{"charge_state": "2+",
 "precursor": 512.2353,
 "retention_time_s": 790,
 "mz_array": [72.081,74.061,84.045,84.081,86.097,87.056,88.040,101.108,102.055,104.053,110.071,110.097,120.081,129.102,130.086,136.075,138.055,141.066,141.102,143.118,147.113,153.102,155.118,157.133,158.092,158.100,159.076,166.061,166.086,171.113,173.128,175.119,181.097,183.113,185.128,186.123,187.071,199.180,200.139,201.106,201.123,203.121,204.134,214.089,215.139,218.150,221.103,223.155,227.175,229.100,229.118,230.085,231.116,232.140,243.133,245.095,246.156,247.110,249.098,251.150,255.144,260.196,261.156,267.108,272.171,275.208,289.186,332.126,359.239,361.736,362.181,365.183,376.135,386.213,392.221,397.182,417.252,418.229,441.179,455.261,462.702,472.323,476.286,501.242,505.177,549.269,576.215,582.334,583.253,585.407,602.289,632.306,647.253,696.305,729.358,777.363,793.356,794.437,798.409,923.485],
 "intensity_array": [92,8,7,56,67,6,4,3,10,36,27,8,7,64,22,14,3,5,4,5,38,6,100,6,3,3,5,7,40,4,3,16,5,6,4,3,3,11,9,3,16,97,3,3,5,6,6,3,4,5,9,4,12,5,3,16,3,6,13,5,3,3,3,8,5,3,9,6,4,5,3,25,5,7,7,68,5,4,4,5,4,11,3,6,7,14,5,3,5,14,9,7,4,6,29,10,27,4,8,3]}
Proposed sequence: VMPM[+15.9949]MEAAK
Assignment confidence: 0.98
Modifications: oxidation on M4
Elemental formula: C42H74N10O13S3
Theoretical neutral mass: 1022.4599 Da
Precursor mass error: -3.8 ppm
Share of listed intensity explained: 53%
Bonds covered: 8 of 8
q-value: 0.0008
Protein's organism: Acetivibrio thermocellus
Order taken from the database: none
Annotated peaks:
72.08,imm(V)
84.05,imm(E-H2O)
84.08,imm(K-NH3)
101.11,imm(K)
102.06,imm(E)
104.05,imm(M)
129.10,y1-H2O
130.09,y1-NH3
147.11,y1
200.14,y2-H2O
201.11,y4-NH3 2+
201.12,y2-NH3
203.12,a2
218.15,y2
231.12,b2
289.19,y3
332.13,int(MEA)
365.18,y7-CH4SO 2+
376.14,int(MPM[+15.9949])
397.18,y7 2+
418.23,y4
462.70,y8 2+
505.18,int(PM[+15.9949]ME)
549.27,y5
576.22,int(PM[+15.9949]MEA)
632.31,y6-CH4SO
647.25,int(PM[+15.9949]MEAA)
696.31,y6
729.36,y7-CH4SO
793.36,y7

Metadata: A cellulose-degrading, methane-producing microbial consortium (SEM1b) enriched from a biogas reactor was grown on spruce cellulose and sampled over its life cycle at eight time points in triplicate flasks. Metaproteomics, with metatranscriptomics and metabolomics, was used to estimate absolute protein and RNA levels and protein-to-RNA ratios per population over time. Digestion protease: trypsin. The spectra come from Q Exactive, and fragmentation was by HCD.